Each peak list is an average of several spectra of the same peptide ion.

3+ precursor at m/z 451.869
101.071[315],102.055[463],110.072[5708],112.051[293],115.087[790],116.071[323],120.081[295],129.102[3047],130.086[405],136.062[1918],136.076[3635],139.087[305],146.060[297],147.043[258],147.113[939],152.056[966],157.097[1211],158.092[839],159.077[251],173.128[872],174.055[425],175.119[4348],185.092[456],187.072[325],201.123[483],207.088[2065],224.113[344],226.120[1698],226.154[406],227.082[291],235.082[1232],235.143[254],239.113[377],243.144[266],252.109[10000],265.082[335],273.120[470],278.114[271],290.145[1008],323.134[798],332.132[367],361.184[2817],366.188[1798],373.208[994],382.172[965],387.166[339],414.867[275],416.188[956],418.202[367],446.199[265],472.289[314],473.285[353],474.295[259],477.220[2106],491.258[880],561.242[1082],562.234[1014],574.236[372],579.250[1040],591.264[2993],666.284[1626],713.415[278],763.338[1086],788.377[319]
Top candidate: HNPQNPSW[+31.9898]ADR
Confidence: very high, 99%
Not ruled out: none in contention
Molecular formula: C56H80N20O20 | Monoisotopic mass: 1352.5858 Da | Cleavages seen: 8 of 10 | Stretches of unproven order: H1-N2, P3-Q4
Assignments: 252.109 -> b2 | 110.072 -> Imm-H | 175.119 -> y1 | 591.264 -> b5 | 361.184 -> y3 | 477.220 -> b4 | 226.120 -> int PQ | 666.284 -> y5 | 235.082 -> b2-NH3 | 157.097 -> int PS-CO | 763.338 -> y6 | 561.242 -> y4-H2O | 579.250 -> y4 | 290.145 -> y2 | 382.172 -> y6++ | 158.092 -> y1-NH3 | 273.120 -> y2-NH3 | 185.092 -> int PS | 239.113 -> b4++ | 574.236 -> b5-NH3 | 332.132 -> b3-NH3 | 224.113 -> a2 | 187.072 -> int AD | 101.071 -> Imm-Q | 446.199 -> precursor-NH3+++ | 159.077 -> int AD-CO

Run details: The sample is from Escherichia coli. The method of fragmentation was HCD.